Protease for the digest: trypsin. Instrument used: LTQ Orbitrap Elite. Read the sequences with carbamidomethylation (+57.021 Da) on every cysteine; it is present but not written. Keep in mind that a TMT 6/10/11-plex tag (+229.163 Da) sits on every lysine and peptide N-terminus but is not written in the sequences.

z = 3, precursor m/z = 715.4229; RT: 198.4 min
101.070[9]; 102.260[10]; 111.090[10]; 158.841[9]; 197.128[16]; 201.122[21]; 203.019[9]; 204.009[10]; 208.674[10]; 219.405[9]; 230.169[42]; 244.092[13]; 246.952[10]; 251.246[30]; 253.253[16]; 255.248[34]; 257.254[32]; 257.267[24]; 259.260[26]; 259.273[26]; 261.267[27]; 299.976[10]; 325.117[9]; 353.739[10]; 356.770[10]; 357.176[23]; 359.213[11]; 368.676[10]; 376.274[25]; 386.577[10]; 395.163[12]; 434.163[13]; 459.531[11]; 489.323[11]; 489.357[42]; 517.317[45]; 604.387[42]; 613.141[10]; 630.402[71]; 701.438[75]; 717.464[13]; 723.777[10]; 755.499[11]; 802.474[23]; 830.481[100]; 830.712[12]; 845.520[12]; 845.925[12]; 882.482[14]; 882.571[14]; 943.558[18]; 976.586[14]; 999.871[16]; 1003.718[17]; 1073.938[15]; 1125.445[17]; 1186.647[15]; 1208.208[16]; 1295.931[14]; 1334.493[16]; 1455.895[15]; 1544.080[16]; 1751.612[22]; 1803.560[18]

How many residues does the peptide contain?
The peptide has 15 residues.

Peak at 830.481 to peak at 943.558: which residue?
The distance between the peaks is 113.077, which fits the residue mass of leucine or isoleucine (L/I), 113.084.

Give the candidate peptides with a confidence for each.
  SSLLAEIQDLQLDLK	0.99

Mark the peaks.
- imm. Q, 101.070
- intact tag, 230.169
- internal IQD, 357.176
- y(1), 376.274
- a(3), 489.323
- y(2), 489.357
- b(3), 517.317
- y(3), 604.387
- b(4), 630.402
- b(5), 701.438
- y(4), 717.464
- b(6), 830.481
- y(5), 845.520
- b(7), 943.558
- b(9), 1186.647

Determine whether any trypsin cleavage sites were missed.
No missed cleavages.

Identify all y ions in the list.
y1, y2, y3, y4 and y5.

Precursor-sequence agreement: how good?
The calculated m/z equals 715.4241; accordingly, the error equals -1.7 ppm.

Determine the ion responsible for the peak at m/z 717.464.
m/z 717.464 is due to y(4), that is, the last 4 residues (LDLK), charge 1+.